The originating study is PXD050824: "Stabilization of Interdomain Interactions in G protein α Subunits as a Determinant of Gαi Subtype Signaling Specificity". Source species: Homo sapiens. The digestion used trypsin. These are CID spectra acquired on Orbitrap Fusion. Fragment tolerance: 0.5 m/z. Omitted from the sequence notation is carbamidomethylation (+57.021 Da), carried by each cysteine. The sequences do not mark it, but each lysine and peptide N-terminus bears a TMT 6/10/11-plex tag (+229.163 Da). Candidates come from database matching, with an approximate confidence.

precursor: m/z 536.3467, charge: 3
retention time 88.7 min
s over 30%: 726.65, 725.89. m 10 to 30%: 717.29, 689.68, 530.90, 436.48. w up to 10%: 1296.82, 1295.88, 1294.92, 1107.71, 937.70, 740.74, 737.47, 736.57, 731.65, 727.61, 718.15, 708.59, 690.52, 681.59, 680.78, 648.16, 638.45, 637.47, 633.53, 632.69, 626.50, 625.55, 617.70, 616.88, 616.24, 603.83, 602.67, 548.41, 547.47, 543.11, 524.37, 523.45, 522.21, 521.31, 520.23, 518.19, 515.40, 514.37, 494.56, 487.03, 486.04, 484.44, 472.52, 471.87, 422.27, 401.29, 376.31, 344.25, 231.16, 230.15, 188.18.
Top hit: NGIKVNFK 99%
PTMs: only the fixed ones
Explained intensity: 17%
Backbone bonds with an ion: 7 of 7
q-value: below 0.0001
Protein's organism: Aequorea victoria
Order not shown by the fragments: none
Fragment ions: 376.31 is y1, 523.45 is y2, 637.47 is y3, 736.57 is y4, 547.47 is y5++, 603.83 is y6++, 632.69 is y7++, 344.25 is b1, 514.37 is b3, 436.48 is b4++, 486.04 is b5++, 543.11 is b6++, 524.37 is y2 13C, 638.45 is y3 13C, 737.47 is y4 13C